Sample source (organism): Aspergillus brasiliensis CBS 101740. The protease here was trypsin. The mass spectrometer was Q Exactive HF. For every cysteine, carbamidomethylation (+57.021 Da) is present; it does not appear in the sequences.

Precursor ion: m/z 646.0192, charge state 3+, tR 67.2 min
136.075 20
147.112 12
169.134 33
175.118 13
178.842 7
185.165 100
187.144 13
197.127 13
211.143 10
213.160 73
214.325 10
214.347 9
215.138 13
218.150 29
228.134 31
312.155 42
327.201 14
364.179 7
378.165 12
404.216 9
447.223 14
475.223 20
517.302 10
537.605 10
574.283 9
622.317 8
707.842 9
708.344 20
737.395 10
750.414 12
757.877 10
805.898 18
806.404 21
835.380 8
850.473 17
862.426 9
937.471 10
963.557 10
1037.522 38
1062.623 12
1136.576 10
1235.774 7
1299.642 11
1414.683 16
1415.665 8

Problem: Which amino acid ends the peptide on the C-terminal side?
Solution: Lysine (K)

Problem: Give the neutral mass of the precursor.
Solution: Neutral mass = 3 × (m/z − 1.00728) = 1935.036 Da.

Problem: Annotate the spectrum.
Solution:
147.112,y1
218.150,y2
404.216,y4
622.317,y6
750.414,y7
1037.522,y10
1136.576,y11
1299.642,y12
1414.683,y13
707.842,y13++
805.898,y15++
537.605,y15+++
213.160,b2
185.165,a2
169.134,internal-PV-CO
197.127,internal-PV
211.143,internal-LP
312.155,internal-PVD
378.165,internal-VDY
574.283,internal-PVDYV
136.075,Imm-Y
806.404,y15++ iso1

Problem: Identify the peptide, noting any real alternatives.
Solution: IVLPVDYVTADKFAADAK
Confidence in the match: very high, 99%